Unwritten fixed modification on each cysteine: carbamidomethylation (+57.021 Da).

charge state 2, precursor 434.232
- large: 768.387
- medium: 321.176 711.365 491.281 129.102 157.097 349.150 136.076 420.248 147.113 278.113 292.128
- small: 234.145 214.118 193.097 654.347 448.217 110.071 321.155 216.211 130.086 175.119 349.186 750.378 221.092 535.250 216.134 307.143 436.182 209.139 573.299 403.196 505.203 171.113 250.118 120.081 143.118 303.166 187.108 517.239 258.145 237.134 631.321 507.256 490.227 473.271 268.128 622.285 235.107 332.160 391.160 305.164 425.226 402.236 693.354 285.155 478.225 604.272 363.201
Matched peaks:
ion	m/z
y1 +K	147.113
y2 +S	234.145
y3 +S	321.176
y4 +V	420.248
y5 +A	491.281
y6 +Y	654.347
y7 +G	711.365
y8 +G	768.387
b2 +VG	157.097
b3 +G	214.118
b5 +YA	448.217
y1-NH3	130.086
y2-H2O	216.134
y3-H2O	303.166
y4-H2O	402.236
y5-H2O	473.271
y7-H2O	693.354
y8-H2O	750.378
a2	129.102
precursor-H2O++	425.226
internal AV-CO	143.118
internal AV	171.113
internal VS	187.108
internal GY-CO	193.097
internal GY	221.092
internal YA	235.107
internal AVS	258.145
internal GGY	278.113
internal GYA	292.128
internal GGYA	349.150
immonium Y	136.076
Matches:
#1 VGGYAVSSK, 0.99
Mods: none; Theoretical neutral mass: 866.4498 Da; Matched intensity: 84%; Bonds covered: 8 of 8; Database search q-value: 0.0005

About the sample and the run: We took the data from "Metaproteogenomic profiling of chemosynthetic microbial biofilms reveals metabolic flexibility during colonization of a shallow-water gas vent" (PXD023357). Digestion: trypsin.